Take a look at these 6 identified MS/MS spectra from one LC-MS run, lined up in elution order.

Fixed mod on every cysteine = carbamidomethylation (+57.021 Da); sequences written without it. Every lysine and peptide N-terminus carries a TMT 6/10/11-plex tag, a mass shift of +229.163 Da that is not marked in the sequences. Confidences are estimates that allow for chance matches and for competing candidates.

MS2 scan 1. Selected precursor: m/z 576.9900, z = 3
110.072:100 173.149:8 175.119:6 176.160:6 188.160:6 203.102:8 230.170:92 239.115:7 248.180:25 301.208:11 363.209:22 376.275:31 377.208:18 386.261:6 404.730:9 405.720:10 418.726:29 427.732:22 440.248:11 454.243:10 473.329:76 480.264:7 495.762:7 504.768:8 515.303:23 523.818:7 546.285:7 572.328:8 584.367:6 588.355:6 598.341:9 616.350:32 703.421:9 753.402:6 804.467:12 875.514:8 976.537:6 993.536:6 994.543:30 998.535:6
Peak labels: 376.275 -> y1, 473.329 -> y2, 703.421 -> y4, 804.467 -> y5, 386.261 -> b2, 515.303 -> b3, 616.350 -> b4, 753.402 -> b5, 377.208 -> b5++, 427.732 -> b6++, 480.264 -> y7-NH3++, 598.341 -> b4-H2O, 418.726 -> b6-H2O++, 454.243 -> b7-H2O++, 504.768 -> b8-H2O++, 588.355 -> a4, 203.102 -> TT internal, 239.115 -> TH internal, 110.072 -> immonium H, 230.170 -> intact tag
Leading candidate: GVETHTATTEPK
Probability correct: 99%
Modifications: only the fixed ones
Residues whose order the peaks leave open: G1-V2, T9-E10

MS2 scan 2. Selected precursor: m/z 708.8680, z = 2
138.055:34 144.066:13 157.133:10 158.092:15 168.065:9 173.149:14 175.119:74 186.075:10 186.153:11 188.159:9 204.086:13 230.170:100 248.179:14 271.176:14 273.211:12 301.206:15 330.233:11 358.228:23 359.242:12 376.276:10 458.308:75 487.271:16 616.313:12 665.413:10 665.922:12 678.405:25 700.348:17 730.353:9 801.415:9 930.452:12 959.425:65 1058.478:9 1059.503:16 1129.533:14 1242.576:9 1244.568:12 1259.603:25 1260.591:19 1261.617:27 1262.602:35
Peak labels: 175.119 -> y1, 359.242 -> y3, 458.308 -> y4, 801.415 -> y7, 930.452 -> y8, 1059.503 -> y9, 358.228 -> b1, 487.271 -> b2, 616.313 -> b3, 730.353 -> b4, 959.425 -> b6, 1129.533 -> b8, 158.092 -> y1-NH3, 271.176 -> y2-NH3, 330.233 -> a1, 700.348 -> parent-NH3++, 230.170 -> intact tag
Leading candidate: QEENNDVALR
Probability correct: 99%
Modifications: only the fixed ones
Taxon: Equus caballus
Residues whose order the peaks leave open: N5-D6

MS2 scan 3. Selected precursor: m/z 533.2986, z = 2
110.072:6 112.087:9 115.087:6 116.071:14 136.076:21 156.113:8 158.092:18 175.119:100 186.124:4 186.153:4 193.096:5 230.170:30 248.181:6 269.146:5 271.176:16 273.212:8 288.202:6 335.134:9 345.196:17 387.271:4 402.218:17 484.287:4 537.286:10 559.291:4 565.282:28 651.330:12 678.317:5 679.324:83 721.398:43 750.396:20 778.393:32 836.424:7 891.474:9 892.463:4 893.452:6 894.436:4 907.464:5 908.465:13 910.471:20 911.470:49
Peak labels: 175.119 -> y1, 288.202 -> y2, 387.271 -> y3, 721.398 -> y6, 345.196 -> b1, 402.218 -> b2, 565.282 -> b3, 679.324 -> b4, 778.393 -> b5, 891.474 -> b6, 158.092 -> y1-NH3, 271.176 -> y2-NH3, 484.287 -> y4-NH3, 537.286 -> a3, 651.330 -> a4, 750.396 -> a5, 335.134 -> GYN internal, 112.087 -> immonium R-NH3, 136.076 -> immonium Y, 230.170 -> intact tag
Leading candidate: DGYNVLR
Probability correct: 99%
Modifications: only the fixed ones
Residues whose order the peaks leave open: none

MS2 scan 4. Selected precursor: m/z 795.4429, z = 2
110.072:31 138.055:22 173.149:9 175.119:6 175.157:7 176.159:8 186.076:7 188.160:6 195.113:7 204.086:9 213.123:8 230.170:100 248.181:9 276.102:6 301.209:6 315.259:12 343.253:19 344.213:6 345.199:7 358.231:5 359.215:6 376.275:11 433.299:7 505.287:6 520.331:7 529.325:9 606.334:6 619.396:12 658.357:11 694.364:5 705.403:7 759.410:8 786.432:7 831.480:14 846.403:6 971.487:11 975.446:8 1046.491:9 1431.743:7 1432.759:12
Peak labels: 376.275 -> y1, 433.299 -> y2, 520.331 -> y3, 619.396 -> y4, 831.480 -> y6, 343.253 -> b1, 529.325 -> b3, 658.357 -> b4, 759.410 -> b5, 971.487 -> b7, 315.259 -> a1, 786.432 -> parent-H2O++, 230.170 -> intact tag
Leading candidate: LGEETPDVSGK
Probability correct: 99%
Modifications: only the fixed ones
Taxon: Equus caballus
Residues whose order the peaks leave open: G2-E3, P6-D7

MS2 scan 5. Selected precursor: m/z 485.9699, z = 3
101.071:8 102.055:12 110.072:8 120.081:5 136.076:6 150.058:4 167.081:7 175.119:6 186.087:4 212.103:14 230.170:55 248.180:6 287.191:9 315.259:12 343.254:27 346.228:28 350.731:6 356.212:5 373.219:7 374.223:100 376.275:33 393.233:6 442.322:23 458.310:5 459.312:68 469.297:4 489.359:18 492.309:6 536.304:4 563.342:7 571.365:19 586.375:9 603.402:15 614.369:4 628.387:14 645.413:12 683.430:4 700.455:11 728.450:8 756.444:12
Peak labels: 376.275 -> y1, 489.359 -> y2, 603.402 -> y3, 700.455 -> y4, 350.731 -> y4++, 343.254 -> b1, 442.322 -> b2, 571.365 -> b3, 628.387 -> b4, 756.444 -> b5, 586.375 -> y3-NH3, 683.430 -> y4-NH3, 315.259 -> a1, 728.450 -> parent++, 101.071 -> immonium Q, 102.055 -> immonium E, 230.170 -> intact tag
Leading candidate: IVEGQPNLK
Probability correct: 99%
Modifications: only the fixed ones
Taxon: Equus caballus
Residues whose order the peaks leave open: none

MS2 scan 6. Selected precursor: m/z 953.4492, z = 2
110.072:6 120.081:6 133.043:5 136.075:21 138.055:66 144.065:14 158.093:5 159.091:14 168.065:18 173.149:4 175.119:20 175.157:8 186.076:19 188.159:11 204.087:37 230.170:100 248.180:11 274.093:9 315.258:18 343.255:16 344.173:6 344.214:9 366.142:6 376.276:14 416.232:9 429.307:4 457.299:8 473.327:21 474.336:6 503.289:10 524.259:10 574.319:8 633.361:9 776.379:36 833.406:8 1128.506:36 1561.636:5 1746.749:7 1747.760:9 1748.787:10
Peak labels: 175.119 -> y1, 524.259 -> y3, 1128.506 -> y9, 1561.636 -> y13, 343.255 -> b1, 503.289 -> b2, 574.319 -> b3, 776.379 -> b5, 833.406 -> b6, 158.093 -> y1-NH3, 344.173 -> y2-NH3, 315.258 -> a1, 133.043 -> immonium C(cam), 136.075 -> immonium Y, 159.091 -> immonium W, 230.170 -> intact tag
Leading candidate: LCASDGPGTYEYWR as its M+2 isotope
Probability correct: 99%
Modifications: only the fixed ones
Taxon: Equus caballus
Residues whose order the peaks leave open: S4-D5, P7-E11, Y12-W13

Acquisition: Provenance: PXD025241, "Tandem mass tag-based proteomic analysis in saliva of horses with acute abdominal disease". Sample organism: Equus caballus. Experimental condition: material: saliva; mixed conditions: acute abdominal disease and healthy horses with pooled internal standard. Proteins were subjected to digestion with trypsin. The mass spectrometer used for acquisition was Q Exactive Plus.